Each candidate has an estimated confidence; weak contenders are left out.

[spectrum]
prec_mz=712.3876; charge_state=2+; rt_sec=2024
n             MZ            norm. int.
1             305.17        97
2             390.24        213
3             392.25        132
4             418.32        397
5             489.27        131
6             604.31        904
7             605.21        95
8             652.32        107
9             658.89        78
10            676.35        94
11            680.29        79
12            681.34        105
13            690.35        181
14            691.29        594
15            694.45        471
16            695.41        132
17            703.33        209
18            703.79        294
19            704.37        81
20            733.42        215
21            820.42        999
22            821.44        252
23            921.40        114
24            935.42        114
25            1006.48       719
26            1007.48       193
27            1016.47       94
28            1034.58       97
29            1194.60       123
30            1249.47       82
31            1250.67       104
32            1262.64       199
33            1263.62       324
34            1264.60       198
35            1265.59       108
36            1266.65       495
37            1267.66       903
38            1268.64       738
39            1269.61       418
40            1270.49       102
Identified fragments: {"y3": 390.24, "y6": 691.29, "y7": 820.42, "y8": 935.42, "y9": 1006.48, "b1": 418.32, "b2": 489.27, "b3": 604.31, "b4": 733.42, "b6": 921.40, "b7": 1034.58, "b7-H2O": 1016.47, "p-H2O(2+)": 703.33, "b3+i": 605.21, "y7+i": 821.44, "y9+i": 1007.48}
Best match: [TMTpro]-IADETSINTR - confident, 99%
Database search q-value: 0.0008 | Protein: Coiled-coil domain-containing protein R3HCC1L (R3HCC1L, Q7Z5L2) | Species: Homo sapiens

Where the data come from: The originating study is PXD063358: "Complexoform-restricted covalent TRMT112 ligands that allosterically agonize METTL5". The specimen is from Homo sapiens. Chemical proteomic (activity-based protein profiling) study of bicyclopyrrolidine acrylamide stereoprobes to find proteins they engage stereoselectively in human cancer cells, leading to a TRMT112 ligand that acts only in the METTL5 complex. These runs are fractions of one TMT multiplex from protein-directed ABPP in Ramos cells pretreated with non-alkyne competitors or DMSO and then with stereomatched alkyne probes. Recorded for this sample: strain: Ramos; material: cells; extract: streptavidin enrichment of probe-labelled proteins (protein-directed ABPP); method: TMT multiplex, MS3, Orbitrap; multiplexed conditions: DMSO or competitors FWG-1A, FWG-1B, FWG-2A, FWG-2B (50 µM, 3 h) followed by alkyne probes FWG-3A, FWG-3B, FWG-4A, FWG-4B (10 µM, 1 h); fraction: 04. Proteins were subjected to digestion with trypsin. Ions fragmented via CID. Expect fragment mass errors of up to 0.5 m/z.